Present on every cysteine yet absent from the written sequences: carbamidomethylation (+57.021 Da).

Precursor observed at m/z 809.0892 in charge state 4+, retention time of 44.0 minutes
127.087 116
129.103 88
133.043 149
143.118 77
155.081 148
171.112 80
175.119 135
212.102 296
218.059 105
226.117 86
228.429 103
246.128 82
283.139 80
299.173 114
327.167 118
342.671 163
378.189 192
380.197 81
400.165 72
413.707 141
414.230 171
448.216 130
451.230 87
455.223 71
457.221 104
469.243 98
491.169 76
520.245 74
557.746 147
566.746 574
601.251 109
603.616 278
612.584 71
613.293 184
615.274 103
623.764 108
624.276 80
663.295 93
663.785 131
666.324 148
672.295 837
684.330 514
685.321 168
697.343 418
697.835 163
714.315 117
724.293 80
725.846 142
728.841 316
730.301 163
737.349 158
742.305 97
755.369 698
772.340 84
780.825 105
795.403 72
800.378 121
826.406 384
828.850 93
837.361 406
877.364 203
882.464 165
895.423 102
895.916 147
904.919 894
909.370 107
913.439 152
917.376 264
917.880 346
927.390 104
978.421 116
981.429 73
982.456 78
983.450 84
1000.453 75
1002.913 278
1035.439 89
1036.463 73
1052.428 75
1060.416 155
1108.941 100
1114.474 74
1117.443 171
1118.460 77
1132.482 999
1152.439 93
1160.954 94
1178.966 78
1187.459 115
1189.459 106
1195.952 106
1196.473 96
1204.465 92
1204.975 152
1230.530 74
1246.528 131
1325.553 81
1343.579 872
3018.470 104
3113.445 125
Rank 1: TPGAAASGAAASSNDGNCGCLPNPGTFEECHR
Estimated probability: 0.80
Runners-up: PTGAAASGAAASSNDGNCGCLPNPGTFEECHR (0.20)
Matched peaks, assuming the first: y1+ = 175.119 | y4+ = 601.251 | y5+ = 730.301 | y6+ = 877.364 | y7+ = 978.421 | y8+ = 1035.439 | y9+ = 1132.482 | y9++ = 566.746 | y10+ = 1246.528 | y10++ = 623.764 | y11+ = 1343.579 | y11++ = 672.295 | y12++ = 728.841 | y14++ = 837.361 | y15++ = 917.376 | y17++ = 1002.913 | y18++ = 1060.416 | y19++ = 1117.443 | y20++ = 1160.954 | y21++ = 1204.465 | b4+ = 327.167 | b6+ = 469.243 | b8+ = 613.293 | b9+ = 684.330 | b10+ = 755.369 | b11+ = 826.406 | b12+ = 913.439 | y9-H2O+ = 1114.474 | y9-H2O++ = 557.746 | y11-H2O+ = 1325.553 | y11-H2O++ = 663.295 | y11-NH3++ = 663.785 | y14-NH3++ = 828.850 | y19-NH3++ = 1108.941 | y20-NH3++ = 1152.439 | y21-NH3++ = 1195.952 | b5-H2O+ = 380.197 | b6-H2O+ = 451.230 | b9-H2O+ = 666.324 | b10-H2O+ = 737.349 | b12-H2O+ = 895.423 | b13-H2O+ = 982.456 | a2+ = 171.112 | a4+ = 299.173 | internal-PG-CO = 127.087 | internal-PG = 155.081 | internal-PN = 212.102 | internal-CG = 218.059 | internal-PGA = 226.117 | internal-PGAAAS = 455.223 | immonium C(cam) = 133.043 | y15++ isotope = 917.880 | y21++ isotope = 1204.975

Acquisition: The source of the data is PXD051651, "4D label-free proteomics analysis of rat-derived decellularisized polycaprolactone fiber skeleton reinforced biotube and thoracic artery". The sample originates from Rattus norvegicus. Recorded for this sample: material: decellularized polycaprolactone fiber reinforced biotube. The enzyme used for digestion was trypsin. The spectra come from Orbitrap Fusion, and fragmentation was by HCD.